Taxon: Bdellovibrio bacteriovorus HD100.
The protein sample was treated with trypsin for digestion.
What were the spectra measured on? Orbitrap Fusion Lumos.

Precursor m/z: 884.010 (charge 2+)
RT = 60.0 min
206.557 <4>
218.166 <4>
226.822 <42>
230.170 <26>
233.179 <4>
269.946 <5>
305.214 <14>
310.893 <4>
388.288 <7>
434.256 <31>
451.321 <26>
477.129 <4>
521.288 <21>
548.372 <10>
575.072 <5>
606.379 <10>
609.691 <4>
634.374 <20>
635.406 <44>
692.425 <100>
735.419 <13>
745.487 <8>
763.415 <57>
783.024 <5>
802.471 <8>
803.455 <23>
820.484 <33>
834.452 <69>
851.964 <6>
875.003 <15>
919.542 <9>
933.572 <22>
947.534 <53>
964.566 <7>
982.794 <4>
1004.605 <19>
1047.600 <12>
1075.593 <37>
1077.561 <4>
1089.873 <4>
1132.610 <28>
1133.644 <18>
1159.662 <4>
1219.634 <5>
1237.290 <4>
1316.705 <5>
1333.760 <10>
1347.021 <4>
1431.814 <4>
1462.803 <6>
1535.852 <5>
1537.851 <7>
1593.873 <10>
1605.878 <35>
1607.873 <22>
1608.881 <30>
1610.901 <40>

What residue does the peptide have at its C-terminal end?
Lysine, i.e. K.

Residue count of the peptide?
11 amino acid residues.

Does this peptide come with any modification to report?
Yes. To report: a TMTpro tag on the N-terminus and a TMTpro tag on K11.

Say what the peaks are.
692.425 [y4]; 834.452 [b5]; 763.415 [b4]; 947.534 [b6]; 635.406 [y3]; 1075.593 [b7]; 820.484 [y5]; 434.256 [b1]; 1132.610 [b8]; 451.321 [y1]; 803.455 [y5-NH3]; 933.572 [y6]; 521.288 [b2]; 634.374 [b3]; 1004.605 [y7]; 1133.644 [y8]; 875.003 [precursor-H2O^2]; 305.214 [tag ion]; 735.419 [a4]; 1047.600 [a7]; 606.379 [a3]; 1333.760 [y10]; 919.542 [a6]; 802.471 [y5-H2O]; 1316.705 [b10]

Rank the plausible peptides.
(tmtpro)-ESLEALQGPSK(tmtpro)
Estimated confidence: very high, 99%
Not ruled out: none found

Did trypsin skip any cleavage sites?
There are none.

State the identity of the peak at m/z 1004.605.
The ion y7 gives the peak at m/z 1004.605; it corresponds to the last 7 residues (ALQGPSK), charge 1+.

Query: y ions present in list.
y1, y3, y4, y5, y6, y7, y8 and y10.

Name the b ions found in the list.
b1, b2, b3, b4, b5, b6, b7, b8 and b10.